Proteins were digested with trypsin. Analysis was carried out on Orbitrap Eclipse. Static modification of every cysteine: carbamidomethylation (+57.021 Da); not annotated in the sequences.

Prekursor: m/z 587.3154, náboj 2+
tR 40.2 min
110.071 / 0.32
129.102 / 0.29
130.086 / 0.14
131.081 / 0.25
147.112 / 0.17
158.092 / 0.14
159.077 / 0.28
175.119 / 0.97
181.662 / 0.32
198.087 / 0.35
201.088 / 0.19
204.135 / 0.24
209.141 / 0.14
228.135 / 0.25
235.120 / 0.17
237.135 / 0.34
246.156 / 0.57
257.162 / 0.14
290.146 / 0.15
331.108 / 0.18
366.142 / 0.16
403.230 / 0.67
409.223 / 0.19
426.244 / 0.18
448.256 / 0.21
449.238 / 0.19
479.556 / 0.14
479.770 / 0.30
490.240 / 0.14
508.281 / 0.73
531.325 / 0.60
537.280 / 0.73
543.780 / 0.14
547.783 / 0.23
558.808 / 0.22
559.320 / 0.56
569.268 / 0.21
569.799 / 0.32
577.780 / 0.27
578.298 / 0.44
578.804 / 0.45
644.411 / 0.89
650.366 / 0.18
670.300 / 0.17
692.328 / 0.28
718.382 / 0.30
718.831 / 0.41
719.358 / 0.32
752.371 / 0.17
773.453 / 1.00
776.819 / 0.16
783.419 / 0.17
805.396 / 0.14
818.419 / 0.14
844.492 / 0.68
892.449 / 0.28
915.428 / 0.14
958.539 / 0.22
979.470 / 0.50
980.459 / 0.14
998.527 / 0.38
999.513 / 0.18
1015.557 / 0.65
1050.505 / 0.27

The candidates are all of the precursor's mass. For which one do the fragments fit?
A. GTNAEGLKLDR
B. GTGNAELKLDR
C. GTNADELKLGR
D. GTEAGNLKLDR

B; GTGNAELKLDR.

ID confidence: firm, 99%
Interpreted peaks: 131.081 a2+, 158.092 y1-NH3+, 159.077 b2+, 175.119 y1+, 198.087 b3-H2O+, 201.088 AE internal, 290.146 y2+, 403.230 y3+, 479.770 y8++, 508.281 y9++, 531.325 y4+, 558.808 y10++, 578.804 precursor-NH3++, 644.411 y5+, 773.453 y6+, 844.492 y7+, 958.539 y8+, 998.527 y9-NH3+, 999.513 b10+, 1015.557 y9+
Likely also present: HVTAQLSSSPSDSASSLNEHHR [z=4] - 237.135 b2+, 409.223 b4+, 449.238 y3+, 537.280 b5+, 650.366 b6+, 692.328 y5+, 979.470 y8+, 1050.505 y9+